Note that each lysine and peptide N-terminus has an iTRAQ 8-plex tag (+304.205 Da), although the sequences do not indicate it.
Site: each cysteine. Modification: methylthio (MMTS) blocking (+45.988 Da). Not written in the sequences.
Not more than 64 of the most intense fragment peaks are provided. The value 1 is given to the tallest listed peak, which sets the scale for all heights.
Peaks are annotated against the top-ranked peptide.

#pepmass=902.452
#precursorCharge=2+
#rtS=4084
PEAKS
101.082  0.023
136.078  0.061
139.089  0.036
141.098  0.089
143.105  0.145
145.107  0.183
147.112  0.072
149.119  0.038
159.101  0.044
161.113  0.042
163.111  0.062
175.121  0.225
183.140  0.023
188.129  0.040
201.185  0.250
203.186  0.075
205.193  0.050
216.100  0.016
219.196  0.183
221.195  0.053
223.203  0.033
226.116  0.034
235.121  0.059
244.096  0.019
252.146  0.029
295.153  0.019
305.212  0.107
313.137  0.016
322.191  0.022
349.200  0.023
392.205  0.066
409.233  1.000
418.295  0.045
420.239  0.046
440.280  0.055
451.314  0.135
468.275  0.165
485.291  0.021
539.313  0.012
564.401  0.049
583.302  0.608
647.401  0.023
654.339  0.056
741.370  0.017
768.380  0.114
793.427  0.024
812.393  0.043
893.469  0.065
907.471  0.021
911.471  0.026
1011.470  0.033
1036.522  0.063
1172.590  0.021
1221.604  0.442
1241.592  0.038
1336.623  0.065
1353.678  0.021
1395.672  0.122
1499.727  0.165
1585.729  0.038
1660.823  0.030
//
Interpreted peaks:
136.078: Imm-Y
175.121: y1
295.153: y2-NH3
305.212: whole tag
392.205: y3-NH3
409.233: y3
440.280: a1
468.275: b1
583.302: b2
768.380: y6
793.427: b4
907.471: b5
1011.470: y8
1036.522: b6
1221.604: y10
1336.623: y11
1395.672: b9
Possible sequences: {"YDPINEPFDPHR": "almost certain"}
Mods: only the fixed ones
Formula: C75[13C]7H118N21[15N]O24
Neutral mass: 1802.889 Da
Residues the ladder does not order: P3-I4, P7-D9, P10-H11

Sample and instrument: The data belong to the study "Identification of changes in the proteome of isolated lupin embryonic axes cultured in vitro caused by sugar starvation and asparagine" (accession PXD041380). The study's record names Lupinus albus and Lupinus mutabilis. Experimental condition: material: embryonic axes; time: 96 h in vitro culture; medium: Heller medium. Proteins were subjected to digestion with trypsin. The instrument in this experiment was Q Exactive.